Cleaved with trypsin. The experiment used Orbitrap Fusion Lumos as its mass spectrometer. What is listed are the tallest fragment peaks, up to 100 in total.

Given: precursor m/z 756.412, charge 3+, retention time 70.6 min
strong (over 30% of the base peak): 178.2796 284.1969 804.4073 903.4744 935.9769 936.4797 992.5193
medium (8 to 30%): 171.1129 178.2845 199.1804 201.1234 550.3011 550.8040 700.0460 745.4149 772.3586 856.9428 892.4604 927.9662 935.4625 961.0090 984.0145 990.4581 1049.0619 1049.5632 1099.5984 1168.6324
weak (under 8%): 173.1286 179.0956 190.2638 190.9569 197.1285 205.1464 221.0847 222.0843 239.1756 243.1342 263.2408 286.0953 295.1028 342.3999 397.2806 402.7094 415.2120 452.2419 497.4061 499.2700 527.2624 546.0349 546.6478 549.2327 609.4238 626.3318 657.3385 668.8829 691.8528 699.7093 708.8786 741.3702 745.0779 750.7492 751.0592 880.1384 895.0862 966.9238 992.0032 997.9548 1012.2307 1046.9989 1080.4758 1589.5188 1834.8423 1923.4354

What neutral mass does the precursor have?
Result 2266.214 Da; calc: (m/z − 1.00728) × 3.

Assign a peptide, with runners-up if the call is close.
1. GLLISAIRDNDPVVFLEHMK [99%]

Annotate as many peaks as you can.
936.4797 = y16++ 13C, 935.9769 = y16++, 284.1969 = b3, 992.5193 = y17++, 903.4744 = y7, 804.4073 = y6, 1049.5632 = y18++ 13C, 1099.5984 = y9, 1168.6324 = b11, 892.4604 = y15++, 171.1129 = b2, 1049.0619 = y18++, 550.8040 = y9++ 13C, 984.0145 = y17-NH3++, 550.3011 = y9++, 700.0460 = y18+++ 13C, 201.1234 = internal-IS, 856.9428 = y14++, 452.2419 = y7++, 415.2120 = y3, 397.2806 = b4, 527.2624 = internal-FLEH, 402.7094 = y6++, 699.7093 = y18+++, 657.3385 = y5, 197.1285 = internal-PV, 243.1342 = internal-LE, 173.1286 = internal-IS-CO